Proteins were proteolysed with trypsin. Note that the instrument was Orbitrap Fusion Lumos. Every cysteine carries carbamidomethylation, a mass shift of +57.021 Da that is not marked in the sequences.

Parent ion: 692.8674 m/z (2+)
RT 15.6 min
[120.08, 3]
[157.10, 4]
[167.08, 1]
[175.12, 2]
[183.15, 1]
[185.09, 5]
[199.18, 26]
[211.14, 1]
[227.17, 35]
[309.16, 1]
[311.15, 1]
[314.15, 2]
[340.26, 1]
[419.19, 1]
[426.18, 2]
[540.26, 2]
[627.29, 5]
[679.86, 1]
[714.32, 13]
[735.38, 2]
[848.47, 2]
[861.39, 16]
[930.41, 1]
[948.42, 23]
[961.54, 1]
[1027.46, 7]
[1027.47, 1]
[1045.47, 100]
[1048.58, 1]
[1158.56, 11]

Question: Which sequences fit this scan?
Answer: ILLPSFSSFMSR (prob. 0.99)

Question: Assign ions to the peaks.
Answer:
* 1045.47 = y9
* 227.17 = b2
* 199.18 = a2
* 948.42 = y8
* 861.39 = y7
* 714.32 = y6
* 1158.56 = y10
* 185.09 = int PS
* 627.29 = y5
* 157.10 = int PS-CO
* 120.08 = Imm-F
* 175.12 = y1
* 540.26 = y4
* 167.08 = int PS-H2O
* 340.26 = b3
* 183.15 = int LP-CO
* 1027.47 = y9-H2O
* 211.14 = int LP
* 930.41 = y8-H2O
* 419.19 = int PSFS